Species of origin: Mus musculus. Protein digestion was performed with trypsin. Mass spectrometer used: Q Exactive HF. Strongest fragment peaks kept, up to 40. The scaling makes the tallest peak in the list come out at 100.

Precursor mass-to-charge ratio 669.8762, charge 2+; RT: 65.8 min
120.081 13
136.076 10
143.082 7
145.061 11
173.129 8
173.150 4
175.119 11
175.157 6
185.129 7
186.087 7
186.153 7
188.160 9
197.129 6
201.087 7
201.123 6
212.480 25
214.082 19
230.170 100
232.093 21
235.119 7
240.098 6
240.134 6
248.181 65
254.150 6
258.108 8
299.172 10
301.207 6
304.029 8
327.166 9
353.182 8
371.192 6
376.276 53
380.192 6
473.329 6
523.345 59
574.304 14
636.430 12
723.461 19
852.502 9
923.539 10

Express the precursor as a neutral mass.
1337.738 Da = 2 × (m/z − 1.00728).

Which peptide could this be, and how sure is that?
  SGSLAAESIFK[+229.1629] (99%)

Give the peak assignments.
immonium F = 120.081 | b2 = 145.061 | b3-H2O = 214.082 | intact tag = 230.170 | b3 = 232.093 | b4-H2O = 327.166 | y1 = 376.276 | y2 = 523.345 | y3 = 636.430 | y4 = 723.461 | y5 = 852.502 | y6 = 923.539